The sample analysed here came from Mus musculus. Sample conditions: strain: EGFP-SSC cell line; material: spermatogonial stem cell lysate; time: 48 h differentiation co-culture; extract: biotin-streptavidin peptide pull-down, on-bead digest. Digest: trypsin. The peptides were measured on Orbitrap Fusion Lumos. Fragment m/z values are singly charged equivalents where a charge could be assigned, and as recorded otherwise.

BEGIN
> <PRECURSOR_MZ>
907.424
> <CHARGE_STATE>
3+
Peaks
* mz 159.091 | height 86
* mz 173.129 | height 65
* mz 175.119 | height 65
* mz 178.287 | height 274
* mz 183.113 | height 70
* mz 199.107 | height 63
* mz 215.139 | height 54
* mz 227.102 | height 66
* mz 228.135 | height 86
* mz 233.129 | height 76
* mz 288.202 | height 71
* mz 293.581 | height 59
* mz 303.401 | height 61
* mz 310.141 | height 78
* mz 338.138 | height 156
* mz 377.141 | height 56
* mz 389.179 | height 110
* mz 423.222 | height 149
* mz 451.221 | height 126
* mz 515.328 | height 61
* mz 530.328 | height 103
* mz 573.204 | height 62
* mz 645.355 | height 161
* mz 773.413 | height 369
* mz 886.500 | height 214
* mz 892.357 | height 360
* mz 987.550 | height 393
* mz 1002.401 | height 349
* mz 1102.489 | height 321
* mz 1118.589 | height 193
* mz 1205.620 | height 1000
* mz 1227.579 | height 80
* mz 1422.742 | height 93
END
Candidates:
* LNSANEEEDPETSVSMTLQDEILR, probability 90%
Elemental formula: C111H182N30O47S; Matched intensity: 63%; Cleavages seen: 11 of 23; Measured neutral mass: 2719.250 Da
Labelled peaks:
m/z 175.119: y1
m/z 199.107: int PE-CO
m/z 215.139: int TL
m/z 227.102: int PE
m/z 228.135: b2
m/z 288.202: y2
m/z 530.328: y4
m/z 645.355: y5
m/z 773.413: y6
m/z 886.500: y7
m/z 987.550: y8
m/z 1002.401: b9
m/z 1102.489: y19-NH3(2+)
m/z 1118.589: y9
m/z 1205.620: y10